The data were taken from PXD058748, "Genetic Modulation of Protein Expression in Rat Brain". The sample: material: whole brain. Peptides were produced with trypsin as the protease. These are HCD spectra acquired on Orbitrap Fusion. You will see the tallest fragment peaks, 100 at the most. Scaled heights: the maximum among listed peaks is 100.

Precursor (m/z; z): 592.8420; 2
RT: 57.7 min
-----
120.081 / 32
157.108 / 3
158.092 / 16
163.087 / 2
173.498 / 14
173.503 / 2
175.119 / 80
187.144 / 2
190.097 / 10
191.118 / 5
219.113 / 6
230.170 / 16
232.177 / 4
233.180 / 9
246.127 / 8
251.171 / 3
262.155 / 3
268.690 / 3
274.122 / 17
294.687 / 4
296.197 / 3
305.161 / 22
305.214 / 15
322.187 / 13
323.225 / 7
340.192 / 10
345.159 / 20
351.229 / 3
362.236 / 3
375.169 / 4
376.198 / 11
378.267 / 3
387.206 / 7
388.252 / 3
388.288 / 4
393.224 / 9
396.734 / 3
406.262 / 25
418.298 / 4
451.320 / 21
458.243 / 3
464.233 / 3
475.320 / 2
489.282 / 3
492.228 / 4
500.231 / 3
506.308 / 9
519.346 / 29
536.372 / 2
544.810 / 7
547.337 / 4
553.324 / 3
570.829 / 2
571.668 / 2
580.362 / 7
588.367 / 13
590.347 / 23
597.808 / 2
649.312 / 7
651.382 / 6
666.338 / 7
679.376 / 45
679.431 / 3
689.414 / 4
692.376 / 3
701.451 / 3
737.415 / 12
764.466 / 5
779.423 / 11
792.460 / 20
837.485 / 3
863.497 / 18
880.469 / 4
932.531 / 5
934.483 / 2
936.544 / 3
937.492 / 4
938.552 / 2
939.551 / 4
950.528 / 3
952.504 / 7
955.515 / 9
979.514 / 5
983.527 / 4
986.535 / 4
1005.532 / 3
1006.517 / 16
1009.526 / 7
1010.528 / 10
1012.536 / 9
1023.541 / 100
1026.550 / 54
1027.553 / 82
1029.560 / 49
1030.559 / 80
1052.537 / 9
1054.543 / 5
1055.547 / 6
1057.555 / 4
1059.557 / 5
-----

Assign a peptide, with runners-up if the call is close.
  (tmtpro)-TIC(cam)LAFR, very strong, 99%

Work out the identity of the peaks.
120.081 -> imm F; 157.108 -> y1-H2O; 158.092 -> y1-NH3; 175.119 -> y1; 305.161 -> y2-NH3; 305.214 -> whole tag; 322.187 -> y2; 345.159 -> int(C(cam)LA); 376.198 -> y3-NH3; 378.267 -> a1; 387.206 -> int(IC(cam)L); 393.224 -> y3; 406.262 -> b1; 458.243 -> int(IC(cam)LA); 489.282 -> y4-NH3; 492.228 -> int(C(cam)LAF); 506.308 -> y4; 519.346 -> b2; 649.312 -> y5-NH3; 651.382 -> a3; 666.338 -> y5; 679.376 -> b3; 764.466 -> a4; 779.423 -> y6; 792.460 -> b4; 863.497 -> b5

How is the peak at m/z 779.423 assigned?
At m/z 779.423: y6, corresponding to the last 6 residues (ICLAFR), charge 1+.

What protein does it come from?
Plasma membrane calcium-transporting ATPase 1 (Atp2b1, P11505), residues 647 to 653.

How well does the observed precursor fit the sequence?
The calculated m/z comes out at 592.8427, for an error of -1.1 ppm.

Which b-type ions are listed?
b1, b2, b3, b4 and b5.